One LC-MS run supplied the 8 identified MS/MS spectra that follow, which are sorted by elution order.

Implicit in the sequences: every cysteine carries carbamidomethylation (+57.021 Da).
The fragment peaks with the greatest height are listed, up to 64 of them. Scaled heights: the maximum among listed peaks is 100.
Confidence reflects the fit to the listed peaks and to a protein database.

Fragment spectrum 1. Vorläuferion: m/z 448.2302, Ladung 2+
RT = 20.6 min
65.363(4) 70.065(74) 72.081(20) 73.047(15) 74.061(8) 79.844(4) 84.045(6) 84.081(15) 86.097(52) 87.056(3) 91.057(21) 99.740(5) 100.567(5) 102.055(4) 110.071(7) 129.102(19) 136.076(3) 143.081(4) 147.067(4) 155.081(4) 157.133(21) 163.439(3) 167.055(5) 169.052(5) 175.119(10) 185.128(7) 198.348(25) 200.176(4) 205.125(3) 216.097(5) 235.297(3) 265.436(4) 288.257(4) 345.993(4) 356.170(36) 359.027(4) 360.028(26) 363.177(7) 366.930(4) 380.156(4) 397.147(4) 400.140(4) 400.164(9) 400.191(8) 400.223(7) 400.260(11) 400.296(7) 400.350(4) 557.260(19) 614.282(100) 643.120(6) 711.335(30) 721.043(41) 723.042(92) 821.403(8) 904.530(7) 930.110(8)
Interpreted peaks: y1 +R (175.119), y3 +MG (363.177), y5 +GH (557.260), y6 +G (614.282), y7 +P (711.335), y7++ (356.170), b2 +LA (185.128), a2 (157.133), int(PG) (155.081), Imm-P (70.065), Imm-L/I (86.097), Imm-H (110.071)
Best hit: LAPGGHMGR
Estimated probability: 0.99
Elemental formula: C37H62N14O10S
Calculated monoisotopic mass: 894.4494 Da
Bonds covered: 5 of 8
Measured neutral mass: 894.446 Da

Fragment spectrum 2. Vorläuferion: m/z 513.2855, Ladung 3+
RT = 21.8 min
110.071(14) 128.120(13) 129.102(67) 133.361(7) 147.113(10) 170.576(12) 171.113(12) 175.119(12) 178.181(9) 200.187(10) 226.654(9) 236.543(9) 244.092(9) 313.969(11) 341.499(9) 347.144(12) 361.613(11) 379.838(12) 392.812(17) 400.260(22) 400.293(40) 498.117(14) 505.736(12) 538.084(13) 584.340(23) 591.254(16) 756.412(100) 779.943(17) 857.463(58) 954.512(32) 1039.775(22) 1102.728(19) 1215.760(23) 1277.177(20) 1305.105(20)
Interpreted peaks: y1 +K (147.113), y7 (756.412), y8 +T (857.463), y9 +P (954.512), b5 (584.340), y1-H2O (129.102)
Best hit: KIENVPTGANNRPK
Estimated probability: 0.90
Elemental formula: C65H112N22O21
Calculated monoisotopic mass: 1536.8372 Da
Bonds covered: 4 of 13
Measured neutral mass: 1536.835 Da

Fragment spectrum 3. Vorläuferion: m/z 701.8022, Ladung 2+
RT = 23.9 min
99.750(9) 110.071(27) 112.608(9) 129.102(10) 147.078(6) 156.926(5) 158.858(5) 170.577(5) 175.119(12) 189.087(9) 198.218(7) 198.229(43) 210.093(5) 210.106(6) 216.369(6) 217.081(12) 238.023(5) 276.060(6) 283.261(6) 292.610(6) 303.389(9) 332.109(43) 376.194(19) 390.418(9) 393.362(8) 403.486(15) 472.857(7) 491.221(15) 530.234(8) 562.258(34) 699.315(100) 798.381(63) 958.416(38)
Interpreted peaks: y1 +R (175.119), y3 +SN (376.194), y4 +D (491.221), y5 +A (562.258), y6 +H (699.315), y7 +V (798.381), y8 +C (958.416), b2 +SE (217.081), b3 +D (332.109), a2 (189.087), Imm-H (110.071)
Best hit: SEDLCVHADSNR
Estimated probability: 0.99
Elemental formula: C54H87N19O23S
Calculated monoisotopic mass: 1401.5943 Da
Bonds covered: 9 of 11
Protein: SHSP domain-containing protein (A0A5K4F2Q3)
Species: Schistosoma mansoni
Measured neutral mass: 1401.590 Da

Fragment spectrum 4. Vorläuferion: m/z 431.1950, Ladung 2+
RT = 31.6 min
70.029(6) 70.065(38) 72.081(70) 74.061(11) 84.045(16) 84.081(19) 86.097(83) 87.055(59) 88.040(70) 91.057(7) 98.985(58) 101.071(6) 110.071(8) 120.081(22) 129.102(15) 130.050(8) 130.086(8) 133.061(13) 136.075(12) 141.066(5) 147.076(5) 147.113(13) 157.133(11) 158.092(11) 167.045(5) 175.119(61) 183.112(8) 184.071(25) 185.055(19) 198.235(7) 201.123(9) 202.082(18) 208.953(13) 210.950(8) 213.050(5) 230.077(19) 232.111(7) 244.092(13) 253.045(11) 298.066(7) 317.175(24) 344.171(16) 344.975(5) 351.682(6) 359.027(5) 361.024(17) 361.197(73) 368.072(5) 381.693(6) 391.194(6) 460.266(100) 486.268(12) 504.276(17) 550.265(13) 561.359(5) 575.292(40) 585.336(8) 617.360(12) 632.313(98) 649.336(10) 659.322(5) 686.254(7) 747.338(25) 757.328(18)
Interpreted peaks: y1 +R (175.119), y2 +W (361.197), y3 +V (460.266), y4 +D (575.292), y5 +G (632.313), y6 +D (747.338), b2 +ND (230.077), y1-NH3 (158.092), y2-NH3 (344.171), b2-NH3 (213.050), a1 (87.055), a2 (202.082), Imm-V (72.081), Imm-D (88.040)
Best hit: NDGDVWR
Estimated probability: 0.99
Elemental formula: C36H52N12O13
Calculated monoisotopic mass: 860.3777 Da
Bonds covered: 6 of 6
Measured neutral mass: 860.375 Da

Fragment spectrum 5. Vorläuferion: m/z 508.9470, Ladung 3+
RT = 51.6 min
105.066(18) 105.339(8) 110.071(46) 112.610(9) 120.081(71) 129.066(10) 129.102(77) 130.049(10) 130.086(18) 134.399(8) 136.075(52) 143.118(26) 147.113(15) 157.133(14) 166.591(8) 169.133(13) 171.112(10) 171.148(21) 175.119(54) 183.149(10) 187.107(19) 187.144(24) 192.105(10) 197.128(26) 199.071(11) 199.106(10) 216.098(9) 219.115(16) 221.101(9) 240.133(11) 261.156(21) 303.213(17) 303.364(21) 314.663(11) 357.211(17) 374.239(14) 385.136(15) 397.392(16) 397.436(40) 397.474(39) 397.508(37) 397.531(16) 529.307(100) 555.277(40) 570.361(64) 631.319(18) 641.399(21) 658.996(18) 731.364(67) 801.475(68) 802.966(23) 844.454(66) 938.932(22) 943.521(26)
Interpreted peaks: y1 +K (147.113), y2 +N (261.156), y3 +I (374.239), y5 +PV (570.361), y6 +A (641.399), b2 +TP (199.106), b5 +LEN (555.277), y1-H2O (129.102), y1-NH3 (130.086), y3-NH3 (357.211), a2 (171.112)
Best hit: TPLENLSEAPVINK
Estimated probability: 0.99
Elemental formula: C67H113N17O23
Calculated monoisotopic mass: 1523.8195 Da
Bonds covered: 7 of 13
Measured neutral mass: 1523.819 Da

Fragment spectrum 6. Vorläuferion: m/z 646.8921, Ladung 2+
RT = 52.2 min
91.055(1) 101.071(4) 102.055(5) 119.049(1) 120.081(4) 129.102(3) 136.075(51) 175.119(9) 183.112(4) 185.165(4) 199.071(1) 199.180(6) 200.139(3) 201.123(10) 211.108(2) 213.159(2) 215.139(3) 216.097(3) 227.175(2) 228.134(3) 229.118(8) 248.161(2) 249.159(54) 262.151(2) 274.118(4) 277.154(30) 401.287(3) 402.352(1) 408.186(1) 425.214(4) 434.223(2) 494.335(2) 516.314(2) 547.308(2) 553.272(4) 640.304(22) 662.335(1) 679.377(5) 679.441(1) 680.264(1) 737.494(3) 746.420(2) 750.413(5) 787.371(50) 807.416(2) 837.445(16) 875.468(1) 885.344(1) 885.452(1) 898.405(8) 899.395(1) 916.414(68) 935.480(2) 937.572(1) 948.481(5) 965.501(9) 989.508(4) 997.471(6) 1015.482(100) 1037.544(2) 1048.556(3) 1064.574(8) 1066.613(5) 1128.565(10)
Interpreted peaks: y7 (737.494), y9 +EA (937.572), y10 +E (1066.613), b2 +II (227.175), y1-H2O (129.102), a2 (199.180), Imm-E (102.055)
Best hit: IIEEAPIIVAPK
Estimated probability: 0.90
Elemental formula: C61H105N13O17
Calculated monoisotopic mass: 1291.7751 Da
Bonds covered: 3 of 11
Protein: Acetyl-CoA carboxylase (A0A3Q0KKN1)
Species: Schistosoma mansoni
Measured neutral mass: 1291.770 Da
Likely also present: YLVEFSQYSR (2+, m/z 646.32): y1 (175.119), y2 (262.151), b2 (277.154), y3 (425.214), y4 (553.272), y5 (640.304), y6 (787.371), y7 (916.414), y8 (1015.482), y9 (1128.565)

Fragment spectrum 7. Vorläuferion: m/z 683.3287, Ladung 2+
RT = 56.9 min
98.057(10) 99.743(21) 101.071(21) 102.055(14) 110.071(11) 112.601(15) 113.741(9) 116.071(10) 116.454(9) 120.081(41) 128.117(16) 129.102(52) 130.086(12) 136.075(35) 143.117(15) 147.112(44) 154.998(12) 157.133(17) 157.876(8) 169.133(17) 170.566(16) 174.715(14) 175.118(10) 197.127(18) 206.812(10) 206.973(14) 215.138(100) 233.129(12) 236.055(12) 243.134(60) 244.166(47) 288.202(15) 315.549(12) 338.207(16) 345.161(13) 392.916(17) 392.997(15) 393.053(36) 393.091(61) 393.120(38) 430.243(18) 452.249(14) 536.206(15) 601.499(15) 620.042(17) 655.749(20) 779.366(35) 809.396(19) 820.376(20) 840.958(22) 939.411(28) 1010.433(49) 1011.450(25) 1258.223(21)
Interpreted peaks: y1 +K (147.112), y2 +P (244.166), y3 +W (430.243), y6 +YGE (779.366), y7 +C (939.411), y8 +A (1010.433), b2 +EL (243.134), y1-H2O (129.102), y1-NH3 (130.086), b3-H2O (338.207), a1 (102.055), a2 (215.138), int(IAC) (345.161), Imm-Y (136.075)
Best hit: ELIACYGEWPK
Estimated probability: 0.99
Elemental formula: C63H92N14O18S
Calculated monoisotopic mass: 1364.6435 Da
Bonds covered: 7 of 10
Protein: Putative dual specificity protein phosphatase (A0A3Q0KSP9)
Species: Schistosoma mansoni
Measured neutral mass: 1364.643 Da

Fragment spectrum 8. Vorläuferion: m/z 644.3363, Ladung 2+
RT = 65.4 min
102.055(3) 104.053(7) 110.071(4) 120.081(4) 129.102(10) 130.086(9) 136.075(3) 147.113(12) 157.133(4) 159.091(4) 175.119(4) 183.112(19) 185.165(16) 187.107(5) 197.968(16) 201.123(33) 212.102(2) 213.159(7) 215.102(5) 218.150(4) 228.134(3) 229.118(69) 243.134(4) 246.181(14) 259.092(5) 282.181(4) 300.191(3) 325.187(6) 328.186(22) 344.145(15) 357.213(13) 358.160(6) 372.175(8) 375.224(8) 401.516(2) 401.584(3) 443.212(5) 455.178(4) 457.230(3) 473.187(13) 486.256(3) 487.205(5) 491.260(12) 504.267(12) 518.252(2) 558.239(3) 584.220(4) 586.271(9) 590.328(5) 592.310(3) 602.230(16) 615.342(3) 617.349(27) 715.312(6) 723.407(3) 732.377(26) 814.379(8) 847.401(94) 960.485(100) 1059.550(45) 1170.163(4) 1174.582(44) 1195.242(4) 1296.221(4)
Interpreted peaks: y1 +K (147.113), y2 +V (246.181), y3 +E (375.224), y4 +E (504.267), y5 +L (617.349), y6 +D (732.377), y7 +D (847.401), y8 +L (960.485), y9 +V (1059.550), y10 +D (1174.582), b2 +ID (229.118), b3 +V (328.186), y1-H2O (129.102), y1-NH3 (130.086), y3-H2O (357.213), y4-H2O (486.256), a2 (201.123), a3 (300.191), int(VL-CO) (185.165), int(DV-CO) (187.107), int(VL) (213.159), int(DV) (215.102), int(LE) (243.134), int(EE) (259.092), int(LDD) (344.145), int(DLE) (358.160), int(LEE) (372.175), int(DVLD) (443.212), int(LDDL) (457.230), int(DDLE) (473.187), int(DLEE) (487.205), Imm-E (102.055)
Best hit: IDVLDDLEEVK
Estimated probability: 0.99
Elemental formula: C56H94N12O22
Calculated monoisotopic mass: 1286.6606 Da
Bonds covered: 10 of 10
Measured neutral mass: 1286.658 Da

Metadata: Species: Schistosoma mansoni. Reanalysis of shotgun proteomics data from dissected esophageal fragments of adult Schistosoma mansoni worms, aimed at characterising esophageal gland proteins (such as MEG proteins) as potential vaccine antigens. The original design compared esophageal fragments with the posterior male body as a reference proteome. Recorded for this sample: material: esophageal fragment of adult worm; time: adult, 45 days after mouse infection. Enzymatic digestion was performed using trypsin. Which instrument? Q Exactive HF.